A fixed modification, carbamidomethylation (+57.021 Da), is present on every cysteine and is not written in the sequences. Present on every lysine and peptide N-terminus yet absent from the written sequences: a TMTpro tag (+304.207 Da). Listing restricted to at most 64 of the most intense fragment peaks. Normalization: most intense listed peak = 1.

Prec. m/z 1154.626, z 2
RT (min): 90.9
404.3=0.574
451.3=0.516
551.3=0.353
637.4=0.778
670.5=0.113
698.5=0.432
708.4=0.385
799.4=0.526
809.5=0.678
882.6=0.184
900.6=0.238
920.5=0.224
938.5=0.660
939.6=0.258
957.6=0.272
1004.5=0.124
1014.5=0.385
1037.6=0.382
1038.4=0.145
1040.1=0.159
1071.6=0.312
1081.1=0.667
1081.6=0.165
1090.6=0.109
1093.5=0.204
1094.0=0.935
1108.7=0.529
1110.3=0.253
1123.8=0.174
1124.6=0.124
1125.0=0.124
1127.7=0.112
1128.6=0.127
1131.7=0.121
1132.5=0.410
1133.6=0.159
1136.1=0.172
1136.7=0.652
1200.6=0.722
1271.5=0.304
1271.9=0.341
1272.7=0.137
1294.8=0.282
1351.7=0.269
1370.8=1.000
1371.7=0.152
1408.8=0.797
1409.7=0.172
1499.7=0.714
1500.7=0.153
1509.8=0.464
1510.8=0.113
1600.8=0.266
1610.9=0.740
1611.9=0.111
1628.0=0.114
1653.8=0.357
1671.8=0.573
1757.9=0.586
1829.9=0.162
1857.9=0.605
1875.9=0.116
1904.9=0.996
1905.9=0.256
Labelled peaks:
mz,ion
404.3,b1+
451.3,y1+
551.3,b2+
637.4,y2+
670.5,a3+
698.5,b3+
708.4,y3+
799.4,b4+
809.5,y4+
882.6,b5-H2O+
900.6,b5+
920.5,y5-H2O+
938.5,y5+
957.6,b6+
1014.5,b7+
1037.6,y6+
1038.4,y6+ 13C
1071.6,b8+
1090.6,y7-H2O+
1108.7,y7+
1200.6,b9+
1294.8,y9+
1351.7,y10+
1370.8,b11+
1371.7,b11+ 13C
1408.8,y11+
1409.7,y11+ 13C
1499.7,b12+
1500.7,b12+ 13C
1509.8,y12+
1510.8,y12+ 13C
1600.8,b13+
1610.9,y13+
1611.9,y13+ 13C
1671.8,b14+
1757.9,y14+
1829.9,a15+
1857.9,b15+
1904.9,y15+
1905.9,y15+ 13C
Best candidate: VFFTTGGGEAVETAWK (confident, 99%)
PTMs: only the fixed ones
Chemical formula: C95[13C]14H164N20[15N]4O30
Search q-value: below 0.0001
Residues the ladder does not order: none

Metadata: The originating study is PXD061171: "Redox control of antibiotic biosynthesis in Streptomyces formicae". Material from Streptomyces formicae was analysed. Experimental condition: material: whole-cell biomass; medium: SFM agar; time: 5 days growth. Protease: trypsin. Instrument = Orbitrap Eclipse; fragmentation = CID. Fragments were measured at unit resolution, so match them within 0.5 m/z.